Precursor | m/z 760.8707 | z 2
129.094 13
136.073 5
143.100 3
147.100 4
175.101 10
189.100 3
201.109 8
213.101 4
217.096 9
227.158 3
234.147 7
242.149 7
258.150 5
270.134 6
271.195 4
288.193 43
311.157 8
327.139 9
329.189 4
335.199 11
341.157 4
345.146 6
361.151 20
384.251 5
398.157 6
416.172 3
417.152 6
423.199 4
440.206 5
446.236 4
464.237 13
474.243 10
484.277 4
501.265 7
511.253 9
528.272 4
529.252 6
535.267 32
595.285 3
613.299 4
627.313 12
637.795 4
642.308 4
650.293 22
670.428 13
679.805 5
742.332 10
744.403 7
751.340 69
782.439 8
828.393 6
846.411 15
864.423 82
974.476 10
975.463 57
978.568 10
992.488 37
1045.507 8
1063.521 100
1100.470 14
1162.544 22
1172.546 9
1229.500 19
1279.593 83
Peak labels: 234.147 y2+, 335.199 y3+, 464.237 y4+, 535.267 y5+, 650.293 y6+, 751.340 y7+, 864.423 y8+, 992.488 y9+, 1063.521 y10+, 1279.593 y12+, 242.149 b3+, 529.252 b6+, 846.411 y8-H2O+, 974.476 y9-H2O+, 975.463 y9-NH3+, 1045.507 y10-H2O+, 440.206 b5-H2O+, 511.253 b6-H2O+, 501.265 a6+, 416.172 SEAQ internal
What it could be:
1. AGISEAQLTDAETSK | confident
Chemical formula: C62H105N17O27
Monoisotopic mass: 1519.7366 Da
Error: -6.4 ppm
Intensity explained: 61%
Backbone bonds with an ion: 10 of 14
Source protein: Actin nucleation-promoting factor WAS (WAS, P42768)
Organism: Homo sapiens
Precursor neutral mass: 1519.727 Da

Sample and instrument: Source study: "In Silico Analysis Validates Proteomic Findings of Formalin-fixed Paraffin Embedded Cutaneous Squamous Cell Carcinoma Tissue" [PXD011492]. The sample was obtained from Homo sapiens. Recorded for this sample: material: skin tissue, formalin-fixed paraffin-embedded, laser-capture microdissected; clinical group: cutaneous squamous cell carcinoma tumor. The enzyme used for digestion was trypsin. Instrument of acquisition: LTQ Orbitrap.